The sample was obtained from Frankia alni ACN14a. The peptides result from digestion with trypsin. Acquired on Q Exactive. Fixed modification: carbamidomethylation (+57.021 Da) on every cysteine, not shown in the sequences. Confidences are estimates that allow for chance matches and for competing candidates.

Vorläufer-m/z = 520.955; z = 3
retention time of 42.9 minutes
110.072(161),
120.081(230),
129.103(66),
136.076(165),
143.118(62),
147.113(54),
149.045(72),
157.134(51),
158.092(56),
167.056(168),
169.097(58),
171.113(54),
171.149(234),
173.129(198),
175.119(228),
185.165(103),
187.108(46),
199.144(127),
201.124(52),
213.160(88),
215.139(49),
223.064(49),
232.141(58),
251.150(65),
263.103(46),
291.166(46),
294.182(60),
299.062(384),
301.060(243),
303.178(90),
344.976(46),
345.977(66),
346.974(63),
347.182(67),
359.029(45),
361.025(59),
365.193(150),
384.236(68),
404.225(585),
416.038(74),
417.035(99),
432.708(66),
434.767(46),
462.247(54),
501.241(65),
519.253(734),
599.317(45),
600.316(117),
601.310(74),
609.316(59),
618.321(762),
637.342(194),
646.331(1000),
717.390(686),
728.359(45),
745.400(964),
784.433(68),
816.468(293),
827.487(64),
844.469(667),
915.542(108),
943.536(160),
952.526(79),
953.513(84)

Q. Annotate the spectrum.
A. 175.12 = y1 +R, 232.14 = y2 +G, 303.18 = y3 +A, 404.23 = y4 +T, 519.25 = y5 +D, 618.32 = y6 +V, 717.39 = y7 +V, 384.24 = b3 +RQV, 646.33 = b5 +FD, 745.40 = b6 +V, 844.47 = b7 +V, 943.54 = b8 +V, 158.09 = y1-NH3, 501.24 = y5-H2O, 600.32 = y6-H2O, 816.47 = a7, 915.54 = a8, 171.15 = int(VV-CO), 199.14 = int(VV), 263.10 = int(FD), 120.08 = immonium F

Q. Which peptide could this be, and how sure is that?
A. RQVFDVVVVDTAGR
ID confidence: 99%